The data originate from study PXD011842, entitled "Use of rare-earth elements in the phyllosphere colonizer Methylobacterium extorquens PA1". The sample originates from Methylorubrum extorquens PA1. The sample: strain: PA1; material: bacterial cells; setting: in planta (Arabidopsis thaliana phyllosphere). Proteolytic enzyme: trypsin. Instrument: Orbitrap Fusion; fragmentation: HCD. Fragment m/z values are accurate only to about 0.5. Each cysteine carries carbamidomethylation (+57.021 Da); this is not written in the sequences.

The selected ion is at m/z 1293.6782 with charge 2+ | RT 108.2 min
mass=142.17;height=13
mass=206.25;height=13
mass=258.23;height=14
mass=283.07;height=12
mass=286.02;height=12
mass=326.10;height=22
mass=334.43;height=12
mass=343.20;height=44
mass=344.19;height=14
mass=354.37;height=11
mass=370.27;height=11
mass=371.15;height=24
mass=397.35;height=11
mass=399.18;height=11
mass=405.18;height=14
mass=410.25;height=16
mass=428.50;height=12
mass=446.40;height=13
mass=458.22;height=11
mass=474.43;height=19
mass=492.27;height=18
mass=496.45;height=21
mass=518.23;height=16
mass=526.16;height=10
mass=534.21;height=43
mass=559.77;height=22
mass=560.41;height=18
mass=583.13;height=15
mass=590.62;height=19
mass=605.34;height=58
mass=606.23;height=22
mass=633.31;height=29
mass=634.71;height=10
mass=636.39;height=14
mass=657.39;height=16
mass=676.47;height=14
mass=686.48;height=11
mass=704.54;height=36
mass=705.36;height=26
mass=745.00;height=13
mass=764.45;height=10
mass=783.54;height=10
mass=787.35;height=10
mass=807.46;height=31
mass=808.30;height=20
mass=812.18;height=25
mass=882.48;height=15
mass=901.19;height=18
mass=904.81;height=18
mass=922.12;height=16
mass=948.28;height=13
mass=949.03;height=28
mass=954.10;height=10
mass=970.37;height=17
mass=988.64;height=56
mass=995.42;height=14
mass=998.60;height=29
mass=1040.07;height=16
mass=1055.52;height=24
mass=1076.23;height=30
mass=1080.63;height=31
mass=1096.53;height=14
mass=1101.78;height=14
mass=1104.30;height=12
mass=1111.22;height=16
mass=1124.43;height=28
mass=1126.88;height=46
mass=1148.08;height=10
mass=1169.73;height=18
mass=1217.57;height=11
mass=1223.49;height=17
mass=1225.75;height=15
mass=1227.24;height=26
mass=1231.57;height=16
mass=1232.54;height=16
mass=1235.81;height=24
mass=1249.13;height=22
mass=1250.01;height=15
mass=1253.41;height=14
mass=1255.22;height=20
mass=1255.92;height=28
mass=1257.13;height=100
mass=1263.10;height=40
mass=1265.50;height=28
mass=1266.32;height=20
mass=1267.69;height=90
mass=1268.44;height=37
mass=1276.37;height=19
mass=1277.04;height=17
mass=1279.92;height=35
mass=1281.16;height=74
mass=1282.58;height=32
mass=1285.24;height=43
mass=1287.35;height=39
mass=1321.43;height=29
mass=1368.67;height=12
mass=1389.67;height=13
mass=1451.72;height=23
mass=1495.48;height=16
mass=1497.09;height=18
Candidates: {"ADLAAYVPELTIIDLPSFQADPAR": "90%"}
Mods: none | Precursor error: +1.6 ppm | Protein match: Phosphoenolpyruvate carboxykinase (ATP) (pckA, A9W382) | Order not shown by the fragments: A1-A4, A5-Y6, P8-D14, P16-F18, Q19-A20, P22-R24
What each peak is: 343.20 -> y3, 458.22 -> y4, 657.39 -> y6, 988.64 -> y9, 1101.78 -> y10, 371.15 -> b4, 605.34 -> b6, 704.54 -> b7, 686.48 -> b7-H2O, 783.54 -> b8-H2O, 676.47 -> a7, 606.23 -> b6 M+1